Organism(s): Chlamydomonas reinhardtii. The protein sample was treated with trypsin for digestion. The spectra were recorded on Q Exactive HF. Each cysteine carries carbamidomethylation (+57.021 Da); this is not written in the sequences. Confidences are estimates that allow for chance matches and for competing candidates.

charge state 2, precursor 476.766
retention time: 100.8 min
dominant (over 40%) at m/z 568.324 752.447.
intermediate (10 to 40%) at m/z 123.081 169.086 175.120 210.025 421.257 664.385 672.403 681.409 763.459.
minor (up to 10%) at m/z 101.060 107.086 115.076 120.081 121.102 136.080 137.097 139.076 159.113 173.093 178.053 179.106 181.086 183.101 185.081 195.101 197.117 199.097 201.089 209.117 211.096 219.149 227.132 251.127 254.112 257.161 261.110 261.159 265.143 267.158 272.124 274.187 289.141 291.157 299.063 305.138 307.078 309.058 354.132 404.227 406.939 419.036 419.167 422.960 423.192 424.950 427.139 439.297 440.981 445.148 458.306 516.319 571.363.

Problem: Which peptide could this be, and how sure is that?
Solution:
- EAALFFVR: 99%

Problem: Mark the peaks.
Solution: 120.081 [imm F], 173.093 [a(2)], 175.120 [y(1)], 201.089 [b(2)], 254.112 [b(3)-H2O], 257.161 [y(2)-NH3], 261.159 [LF internal], 272.124 [b(3)], 274.187 [y(2)], 404.227 [y(3)-NH3], 421.257 [y(3)], 568.324 [y(4)], 664.385 [y(5)-NH3], 681.409 [y(5)], 752.447 [y(6)]